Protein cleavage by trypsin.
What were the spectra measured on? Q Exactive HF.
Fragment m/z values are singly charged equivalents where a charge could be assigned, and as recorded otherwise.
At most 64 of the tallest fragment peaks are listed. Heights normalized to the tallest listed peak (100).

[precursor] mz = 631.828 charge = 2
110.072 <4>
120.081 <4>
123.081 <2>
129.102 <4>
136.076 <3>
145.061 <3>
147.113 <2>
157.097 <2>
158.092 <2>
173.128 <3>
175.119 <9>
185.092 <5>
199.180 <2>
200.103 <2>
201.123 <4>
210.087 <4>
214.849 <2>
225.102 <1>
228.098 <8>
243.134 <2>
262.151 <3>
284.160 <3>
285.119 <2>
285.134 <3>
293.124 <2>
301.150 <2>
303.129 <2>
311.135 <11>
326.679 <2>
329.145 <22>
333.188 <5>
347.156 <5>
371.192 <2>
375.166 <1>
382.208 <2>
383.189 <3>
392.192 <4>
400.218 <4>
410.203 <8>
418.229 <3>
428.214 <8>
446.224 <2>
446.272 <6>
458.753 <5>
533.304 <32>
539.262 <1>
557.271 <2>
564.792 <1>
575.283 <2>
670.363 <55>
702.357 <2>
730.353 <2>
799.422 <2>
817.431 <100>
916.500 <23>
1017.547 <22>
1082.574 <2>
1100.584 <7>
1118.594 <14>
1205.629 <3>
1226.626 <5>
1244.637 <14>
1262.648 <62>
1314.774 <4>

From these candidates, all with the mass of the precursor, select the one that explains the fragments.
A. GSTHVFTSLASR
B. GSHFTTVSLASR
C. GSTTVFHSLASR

C, i.e. GSTTVFHSLASR.

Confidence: 99%
Explained peaks: 817.431 (y(7)+) | 1262.648 (precursor+) | 670.363 (y(6)+) | 533.304 (y(5)+) | 916.500 (y(8)+) | 1017.547 (y(9)+) | 329.145 (b(4)-H2O+) | 1118.594 (y(10)+) | 175.119 (y(1)+) | 228.098 (b(3)-H2O+) | 428.214 (b(5)-H2O+) | 1100.584 (y(10)-H2O+) | 446.272 (y(4)+) | 333.188 (y(3)+) | 347.156 (b(4)+) | 458.753 (y(8)++) | 110.072 (imm. H) | 201.123 (TV internal) | 120.081 (imm. F) | 400.218 (y(7)-H2O++) | 262.151 (y(2)+) | 285.134 (FH internal) | 173.128 (TV-CO internal) | 1205.629 (y(11)+) | 418.229 (a(5)+) | 145.061 (b(2)+) | 799.422 (y(7)-H2O+) | 730.353 (b(7)+) | 446.224 (b(5)+) | 158.092 (y(1)-NH3+) | 575.283 (b(6)-H2O+) | 326.679 (y(6)-H2O++) | 702.357 (a(7)+)